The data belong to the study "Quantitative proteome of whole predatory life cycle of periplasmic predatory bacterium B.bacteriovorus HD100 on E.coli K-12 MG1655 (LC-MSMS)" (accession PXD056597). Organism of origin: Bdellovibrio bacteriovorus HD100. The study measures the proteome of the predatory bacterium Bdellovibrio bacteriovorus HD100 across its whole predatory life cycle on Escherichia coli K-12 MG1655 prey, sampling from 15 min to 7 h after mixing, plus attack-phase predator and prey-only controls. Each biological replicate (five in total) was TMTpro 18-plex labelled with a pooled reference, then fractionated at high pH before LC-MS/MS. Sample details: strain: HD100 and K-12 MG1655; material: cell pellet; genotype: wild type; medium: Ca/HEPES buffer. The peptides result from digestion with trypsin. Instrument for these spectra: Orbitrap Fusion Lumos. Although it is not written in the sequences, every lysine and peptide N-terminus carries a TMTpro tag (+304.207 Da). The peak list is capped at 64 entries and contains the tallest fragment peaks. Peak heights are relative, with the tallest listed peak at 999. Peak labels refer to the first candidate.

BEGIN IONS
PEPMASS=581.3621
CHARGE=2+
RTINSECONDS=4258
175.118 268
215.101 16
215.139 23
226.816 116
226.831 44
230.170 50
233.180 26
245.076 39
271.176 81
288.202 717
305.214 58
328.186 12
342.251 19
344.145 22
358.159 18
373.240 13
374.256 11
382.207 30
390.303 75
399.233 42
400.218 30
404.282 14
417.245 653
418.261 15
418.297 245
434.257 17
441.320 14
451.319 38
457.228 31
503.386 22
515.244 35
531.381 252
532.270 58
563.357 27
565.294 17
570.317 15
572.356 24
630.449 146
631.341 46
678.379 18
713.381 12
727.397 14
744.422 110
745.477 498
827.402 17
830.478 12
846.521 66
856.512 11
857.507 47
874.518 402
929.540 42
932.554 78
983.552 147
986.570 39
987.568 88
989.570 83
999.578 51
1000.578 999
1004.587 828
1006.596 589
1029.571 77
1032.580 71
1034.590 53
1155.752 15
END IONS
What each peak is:
175.118 y1 +R
288.202 y2 +I
417.245 y3 +E
532.270 y4 +D
631.341 y5 +V
744.422 y6 +L
418.297 b1 +L
531.381 b2 +L
630.449 b3 +V
745.477 b4 +D
874.518 b5 +E
271.176 y2-NH3
399.233 y3-H2O
400.218 y3-NH3
515.244 y4-NH3
727.397 y6-NH3
856.512 b5-H2O
390.303 a1
503.386 a2
846.521 a5
572.356 precursor-H2O++
215.101 VD internal
245.076 DE internal
328.186 LVD internal
344.145 VDE internal
358.159 DEI internal
457.228 LVDE internal
305.214 intact tag
Ranking:
1. LLVDEIR (confidence 0.99)
Mods: only the fixed ones | Calculated monoisotopic mass: 1160.7090 Da | Mass error: +0.6 ppm | Matched intensity: 52% | Cleavages seen: 6 of 6 | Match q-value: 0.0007 | Organism: Bdellovibrio bacteriovorus